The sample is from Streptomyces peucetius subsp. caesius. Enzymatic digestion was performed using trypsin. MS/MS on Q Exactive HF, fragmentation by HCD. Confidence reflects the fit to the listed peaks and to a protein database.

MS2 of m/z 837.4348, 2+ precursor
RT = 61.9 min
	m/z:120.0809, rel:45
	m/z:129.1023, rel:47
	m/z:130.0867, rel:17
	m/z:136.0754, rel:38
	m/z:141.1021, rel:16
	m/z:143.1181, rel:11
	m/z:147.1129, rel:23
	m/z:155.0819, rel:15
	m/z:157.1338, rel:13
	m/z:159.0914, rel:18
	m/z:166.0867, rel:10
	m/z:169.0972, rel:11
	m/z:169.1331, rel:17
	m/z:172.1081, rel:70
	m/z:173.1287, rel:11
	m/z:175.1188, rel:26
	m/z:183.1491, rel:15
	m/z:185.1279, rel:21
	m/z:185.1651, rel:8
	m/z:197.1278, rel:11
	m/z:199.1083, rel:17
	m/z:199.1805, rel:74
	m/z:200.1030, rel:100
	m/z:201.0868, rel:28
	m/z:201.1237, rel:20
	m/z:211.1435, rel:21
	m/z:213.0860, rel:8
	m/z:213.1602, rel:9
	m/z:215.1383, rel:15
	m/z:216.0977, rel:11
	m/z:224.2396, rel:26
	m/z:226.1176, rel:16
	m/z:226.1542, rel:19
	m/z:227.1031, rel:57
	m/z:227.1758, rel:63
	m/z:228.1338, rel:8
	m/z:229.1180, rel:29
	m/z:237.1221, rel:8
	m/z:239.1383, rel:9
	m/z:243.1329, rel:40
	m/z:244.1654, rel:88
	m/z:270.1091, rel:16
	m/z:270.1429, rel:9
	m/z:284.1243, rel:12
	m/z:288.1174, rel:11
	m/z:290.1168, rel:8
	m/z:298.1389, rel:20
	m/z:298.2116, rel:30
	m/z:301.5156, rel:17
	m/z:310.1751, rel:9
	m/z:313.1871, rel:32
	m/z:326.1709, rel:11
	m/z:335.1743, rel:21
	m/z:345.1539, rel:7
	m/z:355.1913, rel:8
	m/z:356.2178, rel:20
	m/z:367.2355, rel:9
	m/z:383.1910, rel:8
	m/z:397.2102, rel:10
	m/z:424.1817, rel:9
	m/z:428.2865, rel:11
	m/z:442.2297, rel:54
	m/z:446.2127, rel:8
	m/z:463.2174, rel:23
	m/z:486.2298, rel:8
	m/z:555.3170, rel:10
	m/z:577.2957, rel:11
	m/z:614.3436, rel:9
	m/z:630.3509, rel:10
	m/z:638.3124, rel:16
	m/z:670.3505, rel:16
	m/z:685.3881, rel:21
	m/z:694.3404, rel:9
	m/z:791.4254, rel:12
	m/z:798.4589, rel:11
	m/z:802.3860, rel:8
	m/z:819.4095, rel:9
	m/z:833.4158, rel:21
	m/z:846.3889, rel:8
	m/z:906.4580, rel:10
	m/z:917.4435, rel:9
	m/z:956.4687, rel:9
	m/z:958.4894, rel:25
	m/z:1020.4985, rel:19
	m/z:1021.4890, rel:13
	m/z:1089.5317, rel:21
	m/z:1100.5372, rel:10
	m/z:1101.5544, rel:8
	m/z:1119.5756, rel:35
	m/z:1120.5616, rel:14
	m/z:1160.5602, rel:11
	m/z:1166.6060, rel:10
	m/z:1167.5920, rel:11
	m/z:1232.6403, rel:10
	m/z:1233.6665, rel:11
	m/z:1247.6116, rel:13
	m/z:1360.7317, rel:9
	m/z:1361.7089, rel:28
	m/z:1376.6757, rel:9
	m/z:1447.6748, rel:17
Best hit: ILAESAMC[+57.0215]LAADALPK (very strong)
Mods: carbamidomethylation on C8
Calculated mass: 1672.8528 Da
Order not shown by the fragments: A11-D12, A13-L14
Annotation: 129.1023 [y1-H2O]; 130.0867 [y1-NH3]; 147.1129 [y1]; 199.1805 [a2]; 226.1542 [y2-H2O]; 227.1758 [b2]; 244.1654 [y2]; 270.1091 [internal-AES-H2O]; 288.1174 [internal-AES]; 290.1168 [internal-SAM]; 298.2116 [b3]; 397.2102 [internal-DALP]; 428.2865 [y4]; 614.3436 [y6]; 685.3881 [y7]; 798.4589 [y8]; 958.4894 [y9]; 1089.5317 [y10]; 1160.5602 [y11]; 1247.6116 [y12]; 1376.6757 [y13]; 1447.6748 [y14]